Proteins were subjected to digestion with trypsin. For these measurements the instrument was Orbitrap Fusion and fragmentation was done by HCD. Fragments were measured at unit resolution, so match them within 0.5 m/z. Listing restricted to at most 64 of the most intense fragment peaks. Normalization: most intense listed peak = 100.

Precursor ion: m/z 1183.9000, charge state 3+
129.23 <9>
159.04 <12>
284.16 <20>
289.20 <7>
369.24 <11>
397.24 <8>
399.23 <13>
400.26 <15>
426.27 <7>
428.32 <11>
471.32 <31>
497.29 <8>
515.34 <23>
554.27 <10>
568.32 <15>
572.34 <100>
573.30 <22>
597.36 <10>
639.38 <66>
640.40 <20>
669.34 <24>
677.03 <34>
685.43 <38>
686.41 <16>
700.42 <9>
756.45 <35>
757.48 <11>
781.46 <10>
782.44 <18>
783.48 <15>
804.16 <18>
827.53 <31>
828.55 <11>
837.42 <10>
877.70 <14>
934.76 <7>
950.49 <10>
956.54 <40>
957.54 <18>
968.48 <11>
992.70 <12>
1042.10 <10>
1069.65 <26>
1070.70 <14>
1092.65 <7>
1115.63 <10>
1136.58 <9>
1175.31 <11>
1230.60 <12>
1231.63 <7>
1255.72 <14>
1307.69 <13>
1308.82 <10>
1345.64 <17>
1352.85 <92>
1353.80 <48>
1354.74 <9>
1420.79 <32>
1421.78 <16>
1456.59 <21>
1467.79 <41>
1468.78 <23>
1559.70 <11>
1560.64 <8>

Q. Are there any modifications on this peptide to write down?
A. No, nothing to report.

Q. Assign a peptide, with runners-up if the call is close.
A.
#1 AKEAAPAPPTEEDIWFDDVDPADIEAAIGPEAAK: 0.99

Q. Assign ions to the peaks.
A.
mz,ion
572.34,y_6
1352.85,y_14
639.38,b_7
1353.80,y_14 13C
1467.79,y_15
956.54,y_10
685.43,y_7
756.45,y_8
677.03,y_14++
1420.79,b_14
827.53,y_9
471.32,b_5
1069.65,y_11
1468.78,y_15 13C
515.34,y_5
573.30,y_6 13C
1456.59,y_27++
640.40,b_7 13C
957.54,y_10 13C
804.16,b_15++
1421.78,b_14 13C
686.41,y_7 13C
400.26,b_4
568.32,b_6
1070.70,y_11 13C
877.70,b_16++
1255.72,y_13
1307.69,b_13
159.04,immonium W
992.70,b_18++
828.55,y_9 13C
757.48,y_8 13C
554.27,y_6-H2O
1042.10,b_19++
129.23,y_1-H2O
497.29,y_5-H2O
289.20,y_3

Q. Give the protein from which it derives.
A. RNA exonuclease 4 (REXO4, Q9GZR2), residues 181 to 214.

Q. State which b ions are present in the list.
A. b4, b5, b6, b7, b13, b14, b15, b16, b18 and b19.

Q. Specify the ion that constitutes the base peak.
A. Identity of m/z 572.34: y_6 - the last 6 residues (GPEAAK), charge 1+.